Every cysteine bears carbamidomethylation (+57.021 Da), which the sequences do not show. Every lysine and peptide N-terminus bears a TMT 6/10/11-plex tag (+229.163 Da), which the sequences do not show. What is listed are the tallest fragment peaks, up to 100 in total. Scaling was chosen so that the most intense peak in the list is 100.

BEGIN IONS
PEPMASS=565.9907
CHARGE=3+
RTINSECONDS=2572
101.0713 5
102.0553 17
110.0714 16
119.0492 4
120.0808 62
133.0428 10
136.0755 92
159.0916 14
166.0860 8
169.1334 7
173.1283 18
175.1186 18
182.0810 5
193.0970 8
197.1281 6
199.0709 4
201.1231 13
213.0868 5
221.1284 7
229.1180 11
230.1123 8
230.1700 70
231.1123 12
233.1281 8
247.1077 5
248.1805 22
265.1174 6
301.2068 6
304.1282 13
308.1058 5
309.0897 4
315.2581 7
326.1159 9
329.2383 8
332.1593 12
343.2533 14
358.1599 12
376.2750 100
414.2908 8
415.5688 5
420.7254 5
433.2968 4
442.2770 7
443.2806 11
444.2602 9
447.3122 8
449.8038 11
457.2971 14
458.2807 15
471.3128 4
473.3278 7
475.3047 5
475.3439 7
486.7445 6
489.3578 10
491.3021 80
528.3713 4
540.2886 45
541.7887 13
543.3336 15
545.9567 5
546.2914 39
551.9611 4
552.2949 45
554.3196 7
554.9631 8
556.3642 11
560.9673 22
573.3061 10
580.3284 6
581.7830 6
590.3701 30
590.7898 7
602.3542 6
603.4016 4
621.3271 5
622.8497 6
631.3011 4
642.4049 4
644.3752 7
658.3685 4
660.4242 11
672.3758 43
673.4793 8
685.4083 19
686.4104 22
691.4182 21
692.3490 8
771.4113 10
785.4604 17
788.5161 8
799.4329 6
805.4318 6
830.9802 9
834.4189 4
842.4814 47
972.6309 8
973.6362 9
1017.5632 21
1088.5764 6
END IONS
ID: ALEELGYTVDK, 99%
Formula: C71[13C]8H128N14[15N]2O24
Mass error: +0.4 ppm
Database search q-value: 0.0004
Species: Oceanidesulfovibrio marinus
Neutral mass: 1694.950 Da
What each peak is:
  102.06 imm(E)
  136.08 imm(Y)
  230.17 whole tag
  301.21 b1+
  376.28 y1+
  414.29 b2+
  491.30 y2+
  543.33 b3+
  590.37 y3+
  672.38 b4+
  691.42 y4+
  785.46 b5+
  842.48 b6+
  1088.58 b8-H2O+

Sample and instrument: The biological source of the sample is Oceanidesulfovibrio marinus. The sample: run type: fraction series; strain: CS1; material: cells. Peptides were generated by digestion with trypsin. Instrument: Q Exactive Plus, HCD.